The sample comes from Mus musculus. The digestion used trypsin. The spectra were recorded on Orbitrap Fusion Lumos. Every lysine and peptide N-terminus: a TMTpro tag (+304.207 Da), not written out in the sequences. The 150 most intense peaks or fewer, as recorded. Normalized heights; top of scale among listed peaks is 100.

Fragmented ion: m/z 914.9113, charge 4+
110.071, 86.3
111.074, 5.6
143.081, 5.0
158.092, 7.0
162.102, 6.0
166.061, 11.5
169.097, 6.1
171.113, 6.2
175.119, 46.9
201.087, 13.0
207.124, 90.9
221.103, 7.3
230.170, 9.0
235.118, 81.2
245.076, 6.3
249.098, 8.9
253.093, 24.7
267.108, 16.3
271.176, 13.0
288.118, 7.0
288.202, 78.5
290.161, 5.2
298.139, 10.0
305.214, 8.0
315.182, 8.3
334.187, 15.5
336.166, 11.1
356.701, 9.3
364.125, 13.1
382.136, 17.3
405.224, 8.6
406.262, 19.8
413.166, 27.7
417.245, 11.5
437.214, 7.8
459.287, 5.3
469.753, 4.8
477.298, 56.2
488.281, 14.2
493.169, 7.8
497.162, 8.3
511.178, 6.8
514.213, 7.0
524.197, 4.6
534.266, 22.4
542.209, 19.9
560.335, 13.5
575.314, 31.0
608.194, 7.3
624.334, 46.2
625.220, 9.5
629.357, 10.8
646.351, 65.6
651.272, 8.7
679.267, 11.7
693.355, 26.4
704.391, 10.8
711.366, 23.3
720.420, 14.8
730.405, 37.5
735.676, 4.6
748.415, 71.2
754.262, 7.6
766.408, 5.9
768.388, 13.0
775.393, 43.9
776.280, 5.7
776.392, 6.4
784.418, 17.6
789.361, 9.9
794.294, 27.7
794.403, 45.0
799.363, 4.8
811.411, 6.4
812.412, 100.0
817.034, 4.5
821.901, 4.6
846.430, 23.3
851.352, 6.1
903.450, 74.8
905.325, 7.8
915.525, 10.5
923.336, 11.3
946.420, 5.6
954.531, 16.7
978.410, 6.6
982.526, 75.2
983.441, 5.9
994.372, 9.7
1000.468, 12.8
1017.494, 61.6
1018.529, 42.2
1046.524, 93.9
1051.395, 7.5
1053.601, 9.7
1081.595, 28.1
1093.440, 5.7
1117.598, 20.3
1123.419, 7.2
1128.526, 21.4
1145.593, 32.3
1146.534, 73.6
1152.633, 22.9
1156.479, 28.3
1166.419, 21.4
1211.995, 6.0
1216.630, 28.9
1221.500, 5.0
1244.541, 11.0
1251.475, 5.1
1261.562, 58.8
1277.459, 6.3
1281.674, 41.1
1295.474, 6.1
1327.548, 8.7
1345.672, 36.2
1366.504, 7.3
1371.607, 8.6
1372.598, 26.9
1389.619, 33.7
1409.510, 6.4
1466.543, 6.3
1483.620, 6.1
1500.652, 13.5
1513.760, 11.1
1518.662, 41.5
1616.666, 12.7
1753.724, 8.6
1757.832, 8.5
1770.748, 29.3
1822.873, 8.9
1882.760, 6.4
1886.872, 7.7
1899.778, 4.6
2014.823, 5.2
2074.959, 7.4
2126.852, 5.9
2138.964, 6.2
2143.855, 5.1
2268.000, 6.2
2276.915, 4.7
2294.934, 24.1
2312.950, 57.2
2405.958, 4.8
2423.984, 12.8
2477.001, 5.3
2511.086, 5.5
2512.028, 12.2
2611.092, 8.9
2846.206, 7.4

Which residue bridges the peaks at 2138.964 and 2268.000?
gap=129.036; residue=glutamate (E); residue mass=129.043

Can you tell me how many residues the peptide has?
31 residues long.

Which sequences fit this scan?
* TAM(+15.99)STPHVAEPAEN(+0.98)EHDEQDENGAEASAELR, 95%

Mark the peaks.
812.41,b5
1046.52,b7
207.12,int PH-28
110.07,imm H
235.12,int PH
288.20,y2
982.53,b7-64
903.45,y9
1146.53,y11
748.42,b5-64
646.35,y6
1017.49,y10
1261.56,y12
477.30,b2
175.12,y1
624.33,b3
794.40,b5-18
775.39,y7
1018.53,a7
1518.66,y14
1281.67,b10-64
1345.67,b10
1389.62,y13
1145.59,b8
575.31,y5
1770.75,y16
1216.63,b9
1156.48,y21^2+
1081.60,b8-64
413.17,int PAEN(+0.98)
1372.60,y13-17
693.36,b4-18
253.09,int HD
2294.93,y21-17
711.37,b4
846.43,y8
1152.63,b9-64
534.27,int PHVAE
1128.53,y11-18
1117.60,a8
542.21,int PAEN(+0.98)E
406.26,b1
784.42,a5
382.14,int N(+0.98)EH
267.11,int EH
334.19,int PHV
488.28,y4
1500.65,y14-18
560.34,b3-64
364.13,int N(+0.98)EH-18
201.09,int AE
271.18,y2-17
2423.98,y22-17
1000.47,y10-17
1616.67,y15-17
2512.03,y23
679.27,int PAEN(+0.98)EH
417.25,y3
1513.76,b12
336.17,int TPH
1244.54,y12-17
298.14,int AEP
2611.09,y24
249.10,int EH-18
1822.87,b15-64
405.22,int PHVA
1753.72,y16-17
1371.61,y13-18
1757.83,b14
497.16,int N(+0.98)EHD
305.21,whole tag
437.21,int HVAE
1886.87,b15
2074.96,b17-64
158.09,y1-17
288.12,int EAS
511.18,int EN(+0.98)EH
776.39,y7 13C
1882.76,y17-17
245.08,int EN(+0.98)
2138.96,b17
2268.00,b18
171.11,int VA
169.10,int PA
1212.00,y22-18^2+
111.07,imm H 13C
2511.09,b20
459.29,b2-18
2014.82,y18
2143.86,y19
799.36,b19^3+
1899.78,y17
821.90,b13^2+